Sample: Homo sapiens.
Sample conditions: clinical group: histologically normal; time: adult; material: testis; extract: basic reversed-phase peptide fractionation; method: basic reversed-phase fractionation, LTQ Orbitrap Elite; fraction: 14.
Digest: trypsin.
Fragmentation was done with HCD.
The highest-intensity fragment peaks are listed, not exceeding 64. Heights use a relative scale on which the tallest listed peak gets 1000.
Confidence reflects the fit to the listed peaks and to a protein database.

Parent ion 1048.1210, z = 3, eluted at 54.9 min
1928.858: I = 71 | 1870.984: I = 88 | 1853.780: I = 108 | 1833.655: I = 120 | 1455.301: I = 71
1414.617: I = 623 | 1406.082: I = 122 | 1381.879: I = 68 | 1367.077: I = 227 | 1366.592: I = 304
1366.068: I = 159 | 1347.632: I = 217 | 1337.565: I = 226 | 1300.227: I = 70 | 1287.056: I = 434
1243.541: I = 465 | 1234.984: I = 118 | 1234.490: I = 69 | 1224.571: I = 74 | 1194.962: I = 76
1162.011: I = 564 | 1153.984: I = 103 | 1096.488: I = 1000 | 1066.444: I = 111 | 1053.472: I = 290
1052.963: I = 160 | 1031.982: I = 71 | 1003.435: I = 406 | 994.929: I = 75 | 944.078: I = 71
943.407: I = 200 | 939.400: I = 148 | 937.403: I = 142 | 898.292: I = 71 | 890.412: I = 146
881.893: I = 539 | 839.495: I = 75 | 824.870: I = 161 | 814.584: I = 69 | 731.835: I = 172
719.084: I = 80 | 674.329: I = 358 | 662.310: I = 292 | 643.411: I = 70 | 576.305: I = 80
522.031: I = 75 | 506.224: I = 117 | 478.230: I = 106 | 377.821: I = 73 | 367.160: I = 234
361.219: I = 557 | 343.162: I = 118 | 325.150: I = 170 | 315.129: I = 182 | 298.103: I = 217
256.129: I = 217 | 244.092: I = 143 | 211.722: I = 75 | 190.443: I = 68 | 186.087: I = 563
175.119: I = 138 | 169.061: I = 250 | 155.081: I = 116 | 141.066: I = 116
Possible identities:
1. ANEPGTSYMSVQDNGEDSVRDVEGEDSVR	very high, 99%
Modifications: none
Calculated mass: 3141.3429 Da
Precursor mass error: -0.5 ppm
Share of listed intensity explained: 74%
Backbone bonds with an ion: 19 of 28
Protein match: Protein phosphatase inhibitor 2 family member C (PPP1R2C, O14990)
Neutral mass: 3141.341 Da
Peak labels:
1928.858: I = 71 [unassigned] | 1870.984: I = 88 [unassigned] | 1853.780: I = 108 [unassigned] | 1833.655: I = 120 [unassigned] | 1455.301: I = 71 [unassigned]
1414.617: I = 623 [y26^2] | 1406.082: I = 122 [y26-17^2] | 1381.879: I = 68 [unassigned] | 1367.077: I = 227 [unassigned] | 1366.592: I = 304 [unassigned]
1366.068: I = 159 [y25^2] | 1347.632: I = 217 [y12] | 1337.565: I = 226 [y24^2] | 1300.227: I = 70 [unassigned] | 1287.056: I = 434 [y23^2]
1243.541: I = 465 [y22^2] | 1234.984: I = 118 [unassigned] | 1234.490: I = 69 [unassigned] | 1224.571: I = 74 [unassigned] | 1194.962: I = 76 [unassigned]
1162.011: I = 564 [y21^2] | 1153.984: I = 103 [unassigned] | 1096.488: I = 1000 [y20^2] | 1066.444: I = 111 [unassigned] | 1053.472: I = 290 [y19^2+i]
1052.963: I = 160 [y19^2] | 1031.982: I = 71 [unassigned] | 1003.435: I = 406 [y18^2] | 994.929: I = 75 [y18-17^2] | 944.078: I = 71 [unassigned]
943.407: I = 200 [y26^3] | 939.400: I = 148 [y17^2] | 937.403: I = 142 [unassigned] | 898.292: I = 71 [unassigned] | 890.412: I = 146 [y8]
881.893: I = 539 [y16^2] | 839.495: I = 75 [unassigned] | 824.870: I = 161 [y15^2] | 814.584: I = 69 [unassigned] | 731.835: I = 172 [y13^2]
719.084: I = 80 [unassigned] | 674.329: I = 358 [y12^2] | 662.310: I = 292 [y6] | 643.411: I = 70 [unassigned] | 576.305: I = 80 [unassigned]
522.031: I = 75 [unassigned] | 506.224: I = 117 [PGTSY internal] | 478.230: I = 106 [unassigned] | 377.821: I = 73 [unassigned] | 367.160: I = 234 [unassigned]
361.219: I = 557 [y3] | 343.162: I = 118 [VQD internal] | 325.150: I = 170 [unassigned] | 315.129: I = 182 [b3] | 298.103: I = 217 [b3-17]
256.129: I = 217 [PGT internal] | 244.092: I = 143 [NE internal] | 211.722: I = 75 [unassigned] | 190.443: I = 68 [unassigned] | 186.087: I = 563 [b2]
175.119: I = 138 [y1] | 169.061: I = 250 [b2-17] | 155.081: I = 116 [PG internal] | 141.066: I = 116 [unassigned]